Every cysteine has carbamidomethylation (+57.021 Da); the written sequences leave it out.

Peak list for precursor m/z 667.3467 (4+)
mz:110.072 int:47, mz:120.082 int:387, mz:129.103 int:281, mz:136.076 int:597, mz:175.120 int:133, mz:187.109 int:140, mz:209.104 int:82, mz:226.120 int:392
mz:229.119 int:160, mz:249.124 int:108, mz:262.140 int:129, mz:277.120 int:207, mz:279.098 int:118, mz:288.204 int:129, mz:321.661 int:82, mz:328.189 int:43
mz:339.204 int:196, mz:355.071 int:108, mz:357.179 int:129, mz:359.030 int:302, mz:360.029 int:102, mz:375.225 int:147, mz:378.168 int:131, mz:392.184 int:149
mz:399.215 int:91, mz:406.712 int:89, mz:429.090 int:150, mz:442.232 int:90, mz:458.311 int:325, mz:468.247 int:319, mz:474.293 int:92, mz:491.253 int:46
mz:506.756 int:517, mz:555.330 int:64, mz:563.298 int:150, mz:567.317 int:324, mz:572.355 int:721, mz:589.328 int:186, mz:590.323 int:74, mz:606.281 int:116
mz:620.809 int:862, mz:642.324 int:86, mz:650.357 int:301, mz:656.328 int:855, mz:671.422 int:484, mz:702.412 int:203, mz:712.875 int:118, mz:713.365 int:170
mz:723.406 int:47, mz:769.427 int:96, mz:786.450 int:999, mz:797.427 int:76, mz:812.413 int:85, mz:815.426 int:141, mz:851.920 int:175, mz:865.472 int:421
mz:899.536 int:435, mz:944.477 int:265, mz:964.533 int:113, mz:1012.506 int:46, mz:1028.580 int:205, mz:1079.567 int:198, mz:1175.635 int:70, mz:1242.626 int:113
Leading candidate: HAAPHQAVAEIDALYDVYLDVIDK
Match confidence: secure, 99%
Not ruled out: -
Mods: none
Chemical formula: C121H184N30O38
Theoretical neutral mass: 2665.3388 Da
Explained intensity: 43%
Protein: Deoxyribonuclease-1-like 2 (DNASE1L2, Q92874)
Protein positions: 170-193
Organism: Homo sapiens
Precursor neutral mass: 2665.358 Da
Matched peaks: immonium H 110.07 | y1-H2O 129.10 | immonium Y 136.08 | b2 209.10 | y2 262.14 | b6^2+ 321.66 | int. LDV 328.19 | b7^2+ 357.18 | y3 375.23 | int. YDV 378.17 | int. LYD 392.18 | b8^2+ 406.71 | b9^2+ 442.23 | y4 474.29 | int. LYDV 491.25 | b10^2+ 506.76 | b11^2+ 563.30 | y5 589.33 | b12^2+ 620.81 | b13^2+ 656.33 | y6 702.41 | b14^2+ 712.88 | b8 812.41 | b16^2+ 851.92 | y7 865.47 | y8 964.53 | b10 1012.51 | y9 1079.57 | y10 1242.63

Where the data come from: The sample originates from Homo sapiens. The peptide ions were fragmented by HCD.